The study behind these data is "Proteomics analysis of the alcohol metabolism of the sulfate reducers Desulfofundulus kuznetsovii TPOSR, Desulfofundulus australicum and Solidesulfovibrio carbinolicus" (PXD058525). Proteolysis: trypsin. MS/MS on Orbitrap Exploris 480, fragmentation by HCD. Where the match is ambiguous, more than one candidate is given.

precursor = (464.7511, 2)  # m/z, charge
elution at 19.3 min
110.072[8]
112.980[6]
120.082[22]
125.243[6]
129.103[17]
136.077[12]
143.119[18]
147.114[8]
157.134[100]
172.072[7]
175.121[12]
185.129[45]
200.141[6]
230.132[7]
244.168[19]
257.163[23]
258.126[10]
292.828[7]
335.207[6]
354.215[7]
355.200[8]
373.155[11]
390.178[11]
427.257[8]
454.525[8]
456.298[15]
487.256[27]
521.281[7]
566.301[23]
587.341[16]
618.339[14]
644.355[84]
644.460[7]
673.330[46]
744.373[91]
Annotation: 147.11 y1; 244.17 y2; 487.26 y4; 673.33 y5; 744.37 y6; 185.13 b2; 129.10 y1-H2O; 354.22 y3-H2O; 355.20 y3-NH3; 157.13 a2; 230.13 internal-AW-CO; 258.13 internal-AW; 373.16 internal-AWD
Rank 1: ALAWDQPK, confident, 99%
Mods: none
Formula: C43H65N11O12
Explained intensity: 55%
Bonds covered: 5 of 7
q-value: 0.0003